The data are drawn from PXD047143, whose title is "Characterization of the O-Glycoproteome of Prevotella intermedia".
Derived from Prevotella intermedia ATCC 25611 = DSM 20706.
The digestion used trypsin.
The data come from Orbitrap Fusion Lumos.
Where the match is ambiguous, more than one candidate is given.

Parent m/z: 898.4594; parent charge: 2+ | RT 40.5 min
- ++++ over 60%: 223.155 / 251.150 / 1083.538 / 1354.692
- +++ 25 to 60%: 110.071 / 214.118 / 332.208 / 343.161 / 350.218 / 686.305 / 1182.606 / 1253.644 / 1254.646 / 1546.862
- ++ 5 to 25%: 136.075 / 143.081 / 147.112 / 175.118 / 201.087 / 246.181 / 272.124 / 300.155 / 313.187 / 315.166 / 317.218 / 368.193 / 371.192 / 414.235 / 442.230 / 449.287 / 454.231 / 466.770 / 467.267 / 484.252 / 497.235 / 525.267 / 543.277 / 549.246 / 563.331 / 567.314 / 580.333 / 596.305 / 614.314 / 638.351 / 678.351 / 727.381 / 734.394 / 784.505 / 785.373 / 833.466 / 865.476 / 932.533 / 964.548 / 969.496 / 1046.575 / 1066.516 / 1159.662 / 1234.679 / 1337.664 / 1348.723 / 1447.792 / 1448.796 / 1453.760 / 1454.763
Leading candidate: AAAEVTAVNALVHC[+57.0215]VDR [very high, 99%]
PTMs: carbamidomethylation on C14; Molecular formula: C75H126N24O25S; Precursor error: -0.2 ppm; Matched intensity: 56%; Precursor neutral mass: 1794.904 Da; Residues the ladder does not order: A10-L11, C14-D16
Peaks accounted for: immonium H 110.07, b2+ 143.08, y1+ 175.12, AE internal 201.09, b3+ 214.12, AAE internal 272.12, AEV internal 300.16, a4+ 315.17, b4+ 343.16, LVH internal 350.22, AAEV internal 371.19, a5+ 414.24, b5+ 442.23, b6-H2O+ 525.27, b6+ 543.28, y4+ 549.25, b7-H2O+ 596.31, b7+ 614.31, y5+ 686.31, y13++ 727.38, y6+ 785.37, y8+ 969.50, y9-NH3+ 1066.52, y9+ 1083.54, y10+ 1182.61, y11+ 1253.64, y11+ iso1 1254.65, y12-NH3+ 1337.66, y12+ 1354.69, y13+ 1453.76, y13+ iso1 1454.76